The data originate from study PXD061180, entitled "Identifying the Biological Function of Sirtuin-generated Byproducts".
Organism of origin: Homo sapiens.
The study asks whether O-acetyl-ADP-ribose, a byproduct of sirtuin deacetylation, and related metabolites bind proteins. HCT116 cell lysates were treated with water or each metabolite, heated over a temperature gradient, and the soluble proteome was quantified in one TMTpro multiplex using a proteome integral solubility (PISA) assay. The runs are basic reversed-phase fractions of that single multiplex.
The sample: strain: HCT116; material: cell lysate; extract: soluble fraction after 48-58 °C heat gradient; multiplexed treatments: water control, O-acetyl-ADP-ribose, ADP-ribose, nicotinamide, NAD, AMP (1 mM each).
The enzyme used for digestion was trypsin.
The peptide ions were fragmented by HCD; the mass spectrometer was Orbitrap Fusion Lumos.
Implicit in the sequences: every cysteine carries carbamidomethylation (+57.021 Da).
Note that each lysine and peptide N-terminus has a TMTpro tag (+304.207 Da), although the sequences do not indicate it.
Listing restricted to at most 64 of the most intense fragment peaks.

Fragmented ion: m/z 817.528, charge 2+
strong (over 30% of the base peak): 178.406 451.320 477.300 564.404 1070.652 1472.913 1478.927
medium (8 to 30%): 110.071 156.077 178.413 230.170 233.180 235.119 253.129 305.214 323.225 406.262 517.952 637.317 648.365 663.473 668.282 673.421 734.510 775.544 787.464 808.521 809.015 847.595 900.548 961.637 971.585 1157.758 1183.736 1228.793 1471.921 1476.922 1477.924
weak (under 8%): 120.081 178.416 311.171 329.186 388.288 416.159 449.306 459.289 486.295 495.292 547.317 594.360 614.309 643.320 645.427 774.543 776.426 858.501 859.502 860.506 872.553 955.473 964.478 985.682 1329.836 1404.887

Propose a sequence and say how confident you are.
TAPVNIAVIK
How sure: 0.99

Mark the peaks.
305.214 [cleaved tag] | 311.171 [int. PVN] | 406.262 [b1+] | 449.306 [a2+] | 451.320 [y1+] | 459.289 [b2-H2O+] | 477.300 [b2+] | 495.292 [int. PVNIA] | 564.404 [y2+] | 594.360 [int. PVNIAV] | 645.427 [a4+] | 663.473 [y3+] | 673.421 [b4+] | 734.510 [y4+] | 787.464 [b5+] | 808.521 [parent-H2O++] | 809.015 [parent-NH3++] | 847.595 [y5+] | 872.553 [a6+] | 900.548 [b6+] | 961.637 [y6+] | 971.585 [b7+] | 1070.652 [b8+] | 1157.758 [y8+] | 1183.736 [b9+] | 1228.793 [y9+]